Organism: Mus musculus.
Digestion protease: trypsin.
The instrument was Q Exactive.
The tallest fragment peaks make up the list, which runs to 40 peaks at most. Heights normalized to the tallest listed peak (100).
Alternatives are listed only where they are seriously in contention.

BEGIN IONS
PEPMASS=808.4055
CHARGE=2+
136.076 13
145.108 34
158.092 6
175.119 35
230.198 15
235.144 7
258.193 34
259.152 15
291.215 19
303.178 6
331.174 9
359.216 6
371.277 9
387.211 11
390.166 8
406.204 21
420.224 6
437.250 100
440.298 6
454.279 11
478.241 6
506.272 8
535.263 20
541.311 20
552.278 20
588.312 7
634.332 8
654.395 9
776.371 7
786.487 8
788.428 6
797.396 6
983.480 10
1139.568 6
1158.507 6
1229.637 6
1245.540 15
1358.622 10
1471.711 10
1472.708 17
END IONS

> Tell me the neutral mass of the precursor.
1614.796 Da, the result of (m/z minus 1.00728) times 2.

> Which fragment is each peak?
imm(Y) at 136.076 | whole tag at 145.108 | y1-NH3 at 158.092 | y1 at 175.119 | a1 at 230.198 | b1 at 258.193 | b2 at 371.277 | y3-NH3 at 420.224 | y3 at 437.250 | b3-H2O at 440.298 | y4 at 552.278 | b6 at 788.428 | y9 at 1158.507 | y10 at 1245.540 | y11 at 1358.622

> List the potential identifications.
(itraq4)-LISSENFEN(deam)YVR
Probability correct: 99%
Runners-up: none

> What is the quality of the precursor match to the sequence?
The error is -2.9 ppm, given a calculated m/z of 808.4078.